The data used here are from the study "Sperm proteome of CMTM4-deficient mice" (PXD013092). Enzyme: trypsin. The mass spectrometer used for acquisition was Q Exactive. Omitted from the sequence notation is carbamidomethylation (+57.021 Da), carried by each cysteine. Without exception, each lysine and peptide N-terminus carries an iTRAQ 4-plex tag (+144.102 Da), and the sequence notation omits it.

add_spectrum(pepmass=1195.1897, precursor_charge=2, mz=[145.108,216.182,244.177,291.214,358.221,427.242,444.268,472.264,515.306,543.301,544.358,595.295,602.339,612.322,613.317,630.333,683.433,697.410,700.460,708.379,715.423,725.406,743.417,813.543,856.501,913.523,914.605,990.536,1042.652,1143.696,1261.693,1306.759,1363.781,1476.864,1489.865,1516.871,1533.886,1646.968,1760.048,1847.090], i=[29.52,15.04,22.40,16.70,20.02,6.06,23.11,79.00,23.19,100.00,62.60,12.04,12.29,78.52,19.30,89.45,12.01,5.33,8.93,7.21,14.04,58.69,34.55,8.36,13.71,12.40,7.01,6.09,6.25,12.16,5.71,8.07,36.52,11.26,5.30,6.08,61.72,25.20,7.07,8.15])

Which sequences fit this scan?
VNNASLIGLGYTQTLRPGVK [99%]

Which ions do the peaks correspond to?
[(291.21, "y1"), (544.36, "y4"), (700.46, "y5"), (813.54, "y6"), (1042.65, "y8"), (1143.70, "y9"), (1306.76, "y10"), (1363.78, "y11"), (1476.86, "y12"), (1533.89, "y13"), (1646.97, "y14"), (1760.05, "y15"), (1847.09, "y16"), (244.18, "b1"), (358.22, "b2"), (472.26, "b3"), (543.30, "b4"), (630.33, "b5"), (743.42, "b6"), (856.50, "b7"), (913.52, "b8"), (683.43, "y5-NH3"), (1516.87, "y13-NH3"), (612.32, "b5-H2O"), (725.41, "b6-H2O"), (216.18, "a1"), (444.27, "a3"), (515.31, "a4"), (602.34, "a5"), (715.42, "a6"), (145.11, "tag ion")]

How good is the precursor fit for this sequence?
Since the calculated m/z is 1195.1939, the error works out to -3.5 ppm.